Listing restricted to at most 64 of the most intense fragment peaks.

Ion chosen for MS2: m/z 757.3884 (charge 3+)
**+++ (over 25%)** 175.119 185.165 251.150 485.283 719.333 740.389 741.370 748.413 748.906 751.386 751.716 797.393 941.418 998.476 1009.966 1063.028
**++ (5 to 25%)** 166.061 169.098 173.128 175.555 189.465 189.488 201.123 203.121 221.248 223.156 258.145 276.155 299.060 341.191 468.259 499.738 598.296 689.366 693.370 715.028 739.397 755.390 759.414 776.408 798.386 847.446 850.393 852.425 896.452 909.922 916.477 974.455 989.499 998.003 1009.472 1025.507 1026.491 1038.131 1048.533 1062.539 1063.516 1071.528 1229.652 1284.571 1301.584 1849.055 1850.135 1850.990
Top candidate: RPQTDQAVEFFIRDKYEK [strong, 90%]
Modifications: none
Share of listed intensity explained: 22%
Bond coverage: 8 of 17
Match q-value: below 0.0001
Protein: Stromal membrane-associated protein 1 (SMAP1, Q8IYB5)
Position in protein: 108-125
Measured neutral mass: 2269.143 Da
Residues the ladder does not order: R1-D5, Q6-A7, F10-D14
Fragment ions: 258.145: y2-H2O; 276.155: y2; 598.296: b5; 751.386: precursor-H2O+++; 751.716: precursor-NH3+++; 797.393: b7; 852.425: b14++; 896.452: b8; 916.477: b15++; 989.499: b16-NH3++; 998.003: b16++; 1025.507: b9; 1048.533: y17-H2O++; 1062.539: b17++

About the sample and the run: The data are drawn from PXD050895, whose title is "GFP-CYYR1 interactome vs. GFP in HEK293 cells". Sample species: Homo sapiens. The protease here was trypsin. Precursors were fragmented using HCD; instrument: Q Exactive HF-X.